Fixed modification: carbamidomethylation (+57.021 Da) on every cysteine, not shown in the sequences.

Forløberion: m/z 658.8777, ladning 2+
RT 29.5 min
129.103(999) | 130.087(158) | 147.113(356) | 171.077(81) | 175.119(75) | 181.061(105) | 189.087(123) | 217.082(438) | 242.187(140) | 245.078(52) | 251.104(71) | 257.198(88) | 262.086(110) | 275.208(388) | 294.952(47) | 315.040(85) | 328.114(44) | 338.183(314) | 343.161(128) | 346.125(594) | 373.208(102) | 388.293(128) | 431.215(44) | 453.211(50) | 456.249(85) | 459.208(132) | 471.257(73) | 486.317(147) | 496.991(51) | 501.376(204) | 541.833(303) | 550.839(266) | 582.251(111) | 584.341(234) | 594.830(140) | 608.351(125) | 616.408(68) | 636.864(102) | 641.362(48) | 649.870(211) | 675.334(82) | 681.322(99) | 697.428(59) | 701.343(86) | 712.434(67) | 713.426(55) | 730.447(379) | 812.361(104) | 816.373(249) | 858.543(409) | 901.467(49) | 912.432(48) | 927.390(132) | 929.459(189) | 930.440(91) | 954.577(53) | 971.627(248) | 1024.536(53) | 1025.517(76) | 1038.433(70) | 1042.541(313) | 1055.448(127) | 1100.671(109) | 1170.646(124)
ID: TDELKNDLLKK - 0.99
Formula: C57H101N15O20; Precursor error: +4.6 ppm; Matched intensity: 75%; From protein: AMSH-like protease (STAMBPL1, Q96FJ0); Position in protein: 118-128; Measured neutral mass: 1315.741 Da
Fragment assignments:
  129.103 y1-H2O
  130.087 y1-NH3
  147.113 y1
  189.087 a2
  217.082 b2
  242.187 internal LK
  245.078 internal DE
  257.198 y2-H2O
  275.208 y2
  328.114 b3-H2O
  343.161 internal NDL
  346.125 b3
  388.293 y3
  431.215 a4
  456.249 internal NDLL
  459.208 b4
  471.257 internal LKND
  486.317 y8++
  501.376 y4
  541.833 y9-H2O++
  550.839 y9++
  608.351 y10++
  616.408 y5
  649.870 p-H2O++
  701.343 b6
  712.434 y6-H2O
  713.426 y6-NH3
  730.447 y6
  816.373 b7
  858.543 y7
  901.467 a8
  912.432 b8-NH3
  929.459 b8
  971.627 y8
  1024.536 b9-H2O
  1025.517 b9-NH3
  1042.541 b9
  1100.671 y9
  1170.646 b10

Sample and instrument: Origin (species): Homo sapiens. The digestion used trypsin. Fragmentation mode: HCD.